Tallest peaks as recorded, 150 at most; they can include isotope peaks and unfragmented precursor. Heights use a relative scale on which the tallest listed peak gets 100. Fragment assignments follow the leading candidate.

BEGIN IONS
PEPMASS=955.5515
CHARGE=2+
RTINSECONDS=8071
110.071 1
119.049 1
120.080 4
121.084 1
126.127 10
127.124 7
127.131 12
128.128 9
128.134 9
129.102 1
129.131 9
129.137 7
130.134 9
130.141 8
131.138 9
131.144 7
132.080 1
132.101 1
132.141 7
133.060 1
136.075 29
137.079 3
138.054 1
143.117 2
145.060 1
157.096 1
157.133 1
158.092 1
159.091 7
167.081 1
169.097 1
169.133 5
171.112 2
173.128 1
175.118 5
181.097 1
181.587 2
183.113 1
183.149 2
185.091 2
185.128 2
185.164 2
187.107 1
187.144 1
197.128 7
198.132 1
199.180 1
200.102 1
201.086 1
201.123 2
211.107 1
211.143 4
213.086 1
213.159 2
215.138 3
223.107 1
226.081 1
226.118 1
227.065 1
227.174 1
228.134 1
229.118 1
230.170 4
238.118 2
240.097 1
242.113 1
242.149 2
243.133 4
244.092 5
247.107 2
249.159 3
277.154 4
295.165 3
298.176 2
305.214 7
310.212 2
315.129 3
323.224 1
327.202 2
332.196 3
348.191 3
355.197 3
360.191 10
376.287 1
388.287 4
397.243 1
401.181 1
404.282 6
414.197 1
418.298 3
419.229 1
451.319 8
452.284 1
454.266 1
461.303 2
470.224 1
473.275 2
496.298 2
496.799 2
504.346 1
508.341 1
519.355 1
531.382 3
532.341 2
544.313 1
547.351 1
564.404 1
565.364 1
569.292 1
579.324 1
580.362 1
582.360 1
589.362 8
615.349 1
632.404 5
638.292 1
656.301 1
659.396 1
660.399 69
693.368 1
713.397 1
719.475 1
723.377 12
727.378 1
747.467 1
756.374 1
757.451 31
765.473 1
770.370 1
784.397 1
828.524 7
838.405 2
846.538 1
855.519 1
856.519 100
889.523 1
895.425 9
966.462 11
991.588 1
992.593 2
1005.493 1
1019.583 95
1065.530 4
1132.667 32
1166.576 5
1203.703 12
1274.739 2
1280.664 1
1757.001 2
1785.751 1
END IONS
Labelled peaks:
295.165,y2+ +YL
404.282,b1+ +[TMTpro]-V
461.303,b2+ +G
532.341,b3+ +A
589.362,b4+ +G
660.399,b5+ +A
757.451,b6+ +P
856.519,b7+ +V
1019.583,b8+ +Y
1132.667,b9+ +L
1203.703,b10+ +A
1274.739,b11+ +A
277.154,y2-H2O+
376.287,a1+
504.346,a3+
632.404,a5+
828.524,a7+
991.588,a8+
143.117,int AV-CO
157.133,int LA-CO
169.097,int AP
169.133,int PV-CO
171.112,int AV
185.128,int LA
185.164,int VL-CO
197.128,int PV
200.102,int AGA
213.159,int VL
215.138,int LE-CO
226.118,int GAP
242.149,int AAV
243.133,int LE
348.191,int YLA
360.191,int PVY
419.229,int YLAA
473.275,int PVYL
544.313,int PVYLA
615.349,int PVYLAA
136.075,imm(Y)
305.214,cleaved tag
126.127,reporter ion
127.124,reporter ion
127.131,reporter ion
128.128,reporter ion
128.134,reporter ion
129.131,reporter ion
129.137,reporter ion
130.134,reporter ion
130.141,reporter ion
131.138,reporter ion
131.144,reporter ion
132.141,reporter ion
137.079,imm(Y) iso1
198.132,int PV iso1
Best hit: [TMTpro]-VGAGAPVYLAAVLEYL
Probability correct: 99%
Next best: none in contention
Mods: a TMTpro tag on the N-terminus
Theoretical neutral mass: 1909.0885 Da
Mass error: -0.0 ppm
Intensity explained: 76%
Cleavages seen: 12 of 15
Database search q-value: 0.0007
Order not fixed by the main ion series: V12-E14, Y15-L16

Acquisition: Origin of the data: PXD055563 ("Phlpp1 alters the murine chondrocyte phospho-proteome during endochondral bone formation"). Organism(s): Mus musculus. Sample conditions: material: chondrocytes; extract: total protein (unenriched); fraction: 03. Peptides were produced with trypsin as the protease. Analysis was carried out on Orbitrap Fusion Lumos.